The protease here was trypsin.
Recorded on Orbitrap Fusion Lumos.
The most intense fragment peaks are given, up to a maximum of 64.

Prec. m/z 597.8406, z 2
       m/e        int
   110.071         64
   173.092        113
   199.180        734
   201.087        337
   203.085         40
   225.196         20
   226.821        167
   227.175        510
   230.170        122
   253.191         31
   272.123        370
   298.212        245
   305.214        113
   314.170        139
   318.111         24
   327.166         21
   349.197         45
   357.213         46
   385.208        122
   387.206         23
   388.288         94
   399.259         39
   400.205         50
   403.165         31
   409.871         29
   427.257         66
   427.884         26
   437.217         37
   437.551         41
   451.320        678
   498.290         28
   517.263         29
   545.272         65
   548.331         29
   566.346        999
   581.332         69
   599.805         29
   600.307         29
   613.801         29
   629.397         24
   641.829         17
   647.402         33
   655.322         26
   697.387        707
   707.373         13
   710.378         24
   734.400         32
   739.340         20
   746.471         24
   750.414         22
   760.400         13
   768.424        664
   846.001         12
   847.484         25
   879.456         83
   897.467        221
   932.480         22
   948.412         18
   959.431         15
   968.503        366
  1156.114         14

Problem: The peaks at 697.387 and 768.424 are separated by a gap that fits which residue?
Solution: Gap of 71.037 observed, consistent with residue mass 71.037 for alanine (A).

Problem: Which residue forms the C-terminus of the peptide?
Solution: It is lysine (K).

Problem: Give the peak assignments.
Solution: y1 +K(+304.21) = 451.320, y2 +D = 566.346, y3 +M = 697.387, y4 +A = 768.424, y5 +E = 897.467, y6 +A = 968.503, b2 +LI = 227.175, b3 +A = 298.212, b4 +E = 427.257, b5 +A = 498.290, y2-H2O = 548.331, y4-H2O = 750.414, y5-H2O = 879.456, a2 = 199.180, a4 = 399.259, int. AE-CO = 173.092, int. AE = 201.087, int. AM = 203.085, int. AEA = 272.123, int. IAE = 314.170, int. AMD = 318.111, int. IAEA = 385.208, int. AEAM = 403.165, intact tag = 305.214

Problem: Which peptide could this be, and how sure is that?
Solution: LIAEAMDK(+304.21), firm, 99%

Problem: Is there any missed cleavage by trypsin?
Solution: No site was missed.

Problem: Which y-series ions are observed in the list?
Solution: y1, y2, y3, y4, y5 and y6.

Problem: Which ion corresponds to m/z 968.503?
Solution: That's y6 at m/z 968.503, in other words the last 6 residues (AEAMDK), charge 1+.

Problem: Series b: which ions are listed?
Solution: b2, b3, b4 and b5.